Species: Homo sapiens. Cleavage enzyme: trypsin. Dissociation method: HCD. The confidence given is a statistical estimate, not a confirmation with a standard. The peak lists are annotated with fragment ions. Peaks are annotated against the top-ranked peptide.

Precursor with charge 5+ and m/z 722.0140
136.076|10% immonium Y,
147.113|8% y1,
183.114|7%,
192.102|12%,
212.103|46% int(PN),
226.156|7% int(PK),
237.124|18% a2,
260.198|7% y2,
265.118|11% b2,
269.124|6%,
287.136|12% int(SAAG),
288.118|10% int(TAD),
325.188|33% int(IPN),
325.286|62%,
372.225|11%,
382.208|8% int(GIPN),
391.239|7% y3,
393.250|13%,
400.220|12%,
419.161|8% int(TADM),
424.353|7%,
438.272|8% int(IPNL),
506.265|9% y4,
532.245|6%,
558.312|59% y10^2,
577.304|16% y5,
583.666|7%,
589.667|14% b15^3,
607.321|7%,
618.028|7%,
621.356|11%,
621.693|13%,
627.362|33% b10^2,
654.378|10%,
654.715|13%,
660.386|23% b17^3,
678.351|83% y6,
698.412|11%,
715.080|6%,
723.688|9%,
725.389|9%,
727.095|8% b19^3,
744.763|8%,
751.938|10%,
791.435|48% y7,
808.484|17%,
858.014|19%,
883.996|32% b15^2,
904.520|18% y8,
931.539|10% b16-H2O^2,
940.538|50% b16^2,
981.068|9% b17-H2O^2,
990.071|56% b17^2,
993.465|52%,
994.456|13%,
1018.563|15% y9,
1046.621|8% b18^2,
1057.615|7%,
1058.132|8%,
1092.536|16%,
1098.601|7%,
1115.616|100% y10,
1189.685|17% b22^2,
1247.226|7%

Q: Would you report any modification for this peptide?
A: Modifications to report: none.

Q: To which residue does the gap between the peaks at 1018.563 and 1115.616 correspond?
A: That is a gap of 97.053, so it matches proline (P) (residue mass 97.053).

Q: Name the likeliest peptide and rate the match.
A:
- YTPKEQLKKHTILADIVISAAGIPNLITADMIK	very strong, 99%

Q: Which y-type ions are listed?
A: y1, y2, y3, y4, y5, y6, y7, y8, y9 and y10.

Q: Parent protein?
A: Bifunctional methylenetetrahydrofolate dehydrogenase/cyclohydrolase, mitochondrial (MTHFD2, P13995), residues 234 to 266.